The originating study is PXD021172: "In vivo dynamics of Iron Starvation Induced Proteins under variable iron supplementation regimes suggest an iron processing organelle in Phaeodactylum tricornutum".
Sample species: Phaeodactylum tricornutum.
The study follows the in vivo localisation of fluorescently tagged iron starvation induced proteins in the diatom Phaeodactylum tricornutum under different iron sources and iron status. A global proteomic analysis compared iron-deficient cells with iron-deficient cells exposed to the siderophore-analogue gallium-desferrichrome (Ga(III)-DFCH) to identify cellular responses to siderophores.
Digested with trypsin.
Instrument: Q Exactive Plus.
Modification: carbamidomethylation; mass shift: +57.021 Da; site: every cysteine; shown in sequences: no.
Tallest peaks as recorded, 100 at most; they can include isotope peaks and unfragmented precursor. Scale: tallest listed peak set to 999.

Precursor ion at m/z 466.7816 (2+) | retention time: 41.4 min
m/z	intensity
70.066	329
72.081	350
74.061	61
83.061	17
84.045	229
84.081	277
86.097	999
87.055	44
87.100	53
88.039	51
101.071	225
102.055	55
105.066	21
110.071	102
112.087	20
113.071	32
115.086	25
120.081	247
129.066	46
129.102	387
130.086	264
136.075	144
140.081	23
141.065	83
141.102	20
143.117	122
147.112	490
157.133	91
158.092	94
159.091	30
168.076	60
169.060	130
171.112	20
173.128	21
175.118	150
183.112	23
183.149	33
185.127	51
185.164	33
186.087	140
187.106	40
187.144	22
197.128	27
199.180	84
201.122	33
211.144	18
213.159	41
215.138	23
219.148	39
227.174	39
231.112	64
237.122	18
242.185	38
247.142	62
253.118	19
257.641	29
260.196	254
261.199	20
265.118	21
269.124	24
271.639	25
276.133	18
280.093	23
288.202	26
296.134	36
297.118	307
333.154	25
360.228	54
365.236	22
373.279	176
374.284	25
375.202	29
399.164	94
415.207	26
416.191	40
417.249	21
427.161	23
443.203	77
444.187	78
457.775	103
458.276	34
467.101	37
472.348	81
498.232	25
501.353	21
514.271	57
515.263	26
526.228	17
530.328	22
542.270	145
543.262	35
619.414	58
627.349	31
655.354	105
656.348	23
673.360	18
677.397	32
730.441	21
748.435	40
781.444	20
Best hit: QGQFVLLK
Confidence: 99%
Alternatives: -
Modifications: none; Elemental formula: C44H73N11O11; Monoisotopic mass: 931.5491 Da; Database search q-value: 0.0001; Protein's organism: Phaeodactylum tricornutum
Peaks accounted for:
72.081 V immonium
84.045 Q-NH3 immonium
84.081 K-NH3 immonium
86.097 L/I immonium
87.100 L/I immonium iso1
101.071 a1
120.081 F immonium
129.102 y1-H2O
130.086 y1-NH3
147.112 y1
158.092 a2
168.076 b2-H2O
169.060 b2-NH3
185.164 internal-VL-CO
186.087 b2
199.180 internal-LL-CO
213.159 internal-VL
219.148 internal-FV-CO
227.174 internal-LL
242.185 y2-H2O
247.142 internal-FV
260.196 y2
261.199 y2 iso1
276.133 internal-QF
296.134 b3-H2O
297.118 b3-NH3
333.154 internal-GQF
360.228 internal-FVL
373.279 y3
374.284 y3 iso1
375.202 internal-QFV
443.203 b4-H2O
444.187 b4-NH3
457.775 p-H2O++
458.276 p-H2O++ iso1
472.348 y4
542.270 b5-H2O
619.414 y5
655.354 b6-H2O
673.360 b6
730.441 y6-NH3